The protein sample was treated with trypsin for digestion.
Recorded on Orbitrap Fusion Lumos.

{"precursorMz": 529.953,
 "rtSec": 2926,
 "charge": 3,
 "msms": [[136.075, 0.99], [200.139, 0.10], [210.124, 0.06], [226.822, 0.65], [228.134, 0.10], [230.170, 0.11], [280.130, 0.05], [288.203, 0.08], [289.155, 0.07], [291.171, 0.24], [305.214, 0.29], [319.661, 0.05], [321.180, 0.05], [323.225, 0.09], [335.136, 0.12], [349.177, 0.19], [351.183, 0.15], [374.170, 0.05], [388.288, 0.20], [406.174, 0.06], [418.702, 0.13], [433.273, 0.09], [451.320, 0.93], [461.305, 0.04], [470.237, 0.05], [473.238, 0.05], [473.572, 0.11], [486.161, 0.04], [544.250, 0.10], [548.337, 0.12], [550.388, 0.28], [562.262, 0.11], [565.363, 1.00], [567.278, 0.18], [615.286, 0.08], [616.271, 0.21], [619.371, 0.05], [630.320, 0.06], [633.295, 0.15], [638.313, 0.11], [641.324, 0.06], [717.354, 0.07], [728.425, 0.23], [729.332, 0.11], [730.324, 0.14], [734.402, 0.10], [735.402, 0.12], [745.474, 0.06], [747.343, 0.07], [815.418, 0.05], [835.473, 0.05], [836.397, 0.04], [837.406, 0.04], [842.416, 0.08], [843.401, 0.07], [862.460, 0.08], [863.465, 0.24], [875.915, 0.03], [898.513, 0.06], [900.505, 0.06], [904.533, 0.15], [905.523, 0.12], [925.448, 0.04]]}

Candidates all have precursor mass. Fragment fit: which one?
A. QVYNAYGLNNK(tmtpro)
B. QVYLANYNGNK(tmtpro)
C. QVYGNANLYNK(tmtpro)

C
Looking at matched b and y ions, we get 3 for A, 3 for B and 7 for C.

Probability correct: 99%
Peak assignments: 451.320 -> y1+, 565.363 -> y2+, 728.425 -> y3+, 228.134 -> b2+, 562.262 -> b5+, 633.295 -> b6+, 747.343 -> b7+, 548.337 -> y2-NH3+, 210.124 -> b2-H2O+, 374.170 -> b3-NH3+, 544.250 -> b5-H2O+, 615.286 -> b6-H2O+, 616.271 -> b6-NH3+, 729.332 -> b7-H2O+, 842.416 -> b8-H2O+, 843.401 -> b8-NH3+, 200.139 -> a2+, 335.136 -> YGN internal, 406.174 -> YGNA internal, 136.075 -> immonium Y, 305.214 -> cleaved tag